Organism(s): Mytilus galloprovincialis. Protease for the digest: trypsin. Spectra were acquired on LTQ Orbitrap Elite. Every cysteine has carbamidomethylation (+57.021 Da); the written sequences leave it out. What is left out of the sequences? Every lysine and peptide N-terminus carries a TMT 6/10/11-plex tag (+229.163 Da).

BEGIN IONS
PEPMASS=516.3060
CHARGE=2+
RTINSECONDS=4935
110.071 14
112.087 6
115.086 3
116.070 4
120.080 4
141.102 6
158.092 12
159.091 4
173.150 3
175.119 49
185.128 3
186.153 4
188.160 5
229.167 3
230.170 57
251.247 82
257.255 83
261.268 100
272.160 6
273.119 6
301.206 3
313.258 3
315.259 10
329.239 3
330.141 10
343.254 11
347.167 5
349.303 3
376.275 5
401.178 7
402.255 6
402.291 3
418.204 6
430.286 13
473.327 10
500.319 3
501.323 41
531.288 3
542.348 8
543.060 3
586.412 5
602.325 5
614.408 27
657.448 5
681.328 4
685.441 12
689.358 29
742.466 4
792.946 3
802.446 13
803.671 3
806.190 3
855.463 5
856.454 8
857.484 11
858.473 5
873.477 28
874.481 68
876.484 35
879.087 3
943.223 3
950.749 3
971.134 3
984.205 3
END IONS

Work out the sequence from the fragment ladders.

The precursor's neutral mass is 1030.597 Da, given m/z 516.3060 and charge 2+.

Starting from water plus a proton (19.018), the y series reads from the C-terminus:
y1 175.119: +156.101 = R
y3 347.167: +172.048 = a gap that may be D + G (this step gives no order)
y4 418.204: +71.037 = A
y5 531.288: +113.084 = L/I
y6 602.325: +71.037 = A
y7 689.358: +87.033 = S
End of the y ladder to MH+: 342.25 = L/I with the terminal +229.16

b ladder from the N-terminus, baseline proton = 1.007:
b1 343.254: +342.247 = L/I with the terminal +229.16
b2 430.286: +87.032 = S
b3 501.323: +71.037 = A
b4 614.408: +113.085 = L/I
b5 685.441: +71.033 = A
b6 742.466: +57.025 = G
Between the last b ion and the whole peptide (MH+ - H2O): 271.13 = a gap that may be D + R (this step gives no order)

The complement of y 175.119 lies 115.03 from b 742.466: D

Peptide: LSAIAGDR | calculated mass: 1030.597 Da. Caveat: nothing in these steps tells L from I.

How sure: very strong, 99%
Annotation: 112.09 is Imm-R-NH3 | 158.09 is y1-NH3 | 175.12 is y1 | 230.17 is whole tag | 272.16 is SAI internal | 273.12 is y2-NH3 | 315.26 is a1 | 330.14 is y3-NH3 | 343.25 is b1 | 347.17 is y3 | 401.18 is y4-NH3 | 402.29 is a2 | 418.20 is y4 | 430.29 is b2 | 473.33 is a3 | 501.32 is b3 | 531.29 is y5 | 586.41 is a4 | 602.33 is y6 | 614.41 is b4 | 657.45 is a5 | 685.44 is b5 | 689.36 is y7 | 742.47 is b6